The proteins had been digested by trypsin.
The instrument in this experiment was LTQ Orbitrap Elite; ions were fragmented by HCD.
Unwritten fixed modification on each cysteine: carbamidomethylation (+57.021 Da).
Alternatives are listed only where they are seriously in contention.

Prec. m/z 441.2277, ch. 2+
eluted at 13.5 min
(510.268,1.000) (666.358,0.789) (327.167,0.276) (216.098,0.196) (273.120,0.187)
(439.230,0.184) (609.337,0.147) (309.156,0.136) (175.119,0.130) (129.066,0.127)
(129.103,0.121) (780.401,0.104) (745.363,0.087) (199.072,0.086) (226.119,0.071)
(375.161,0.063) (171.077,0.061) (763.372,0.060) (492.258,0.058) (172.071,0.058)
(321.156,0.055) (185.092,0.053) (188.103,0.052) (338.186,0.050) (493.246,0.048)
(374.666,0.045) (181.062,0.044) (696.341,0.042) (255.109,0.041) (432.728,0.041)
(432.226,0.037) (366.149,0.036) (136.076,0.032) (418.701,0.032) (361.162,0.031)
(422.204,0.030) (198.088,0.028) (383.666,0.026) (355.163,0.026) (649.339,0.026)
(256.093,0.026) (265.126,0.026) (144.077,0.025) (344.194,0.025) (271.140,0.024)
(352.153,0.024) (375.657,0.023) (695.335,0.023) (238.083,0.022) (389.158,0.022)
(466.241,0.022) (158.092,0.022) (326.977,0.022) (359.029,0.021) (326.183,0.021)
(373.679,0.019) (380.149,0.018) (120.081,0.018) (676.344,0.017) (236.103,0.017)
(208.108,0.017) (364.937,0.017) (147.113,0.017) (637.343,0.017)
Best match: TNGVATYR
Chance of being right: 99%
Alternative assignments: none
Modified residues: none
Chemical formula: C37H60N12O13
Monoisotopic mass: 880.4403 Da
Precursor mass error: +0.6 ppm
Share of listed intensity explained: 68%
Bonds covered: 7 of 7
Observed mass: 880.441 Da
Fragment ions: y4 510.27, y6 666.36, b2 216.10, b3 273.12, y3 439.23, y5 609.34, y1 175.12, y7 780.40, b2-NH3 199.07, y7-NH3 763.37, y4-H2O 492.26, int(NG) 172.07, y2-NH3 321.16, a2 188.10, y2 338.19, y4-NH3 493.25, b3-H2O 255.11, p-H2O²⁺+i 432.73, p-H2O²⁺ 432.23, imm(Y) 136.08, y3-NH3 422.20, b2-H2O 198.09, b4-NH3 355.16, b3-NH3 256.09, int(NG-CO) 144.08, int(NGV) 271.14, y1-NH3 158.09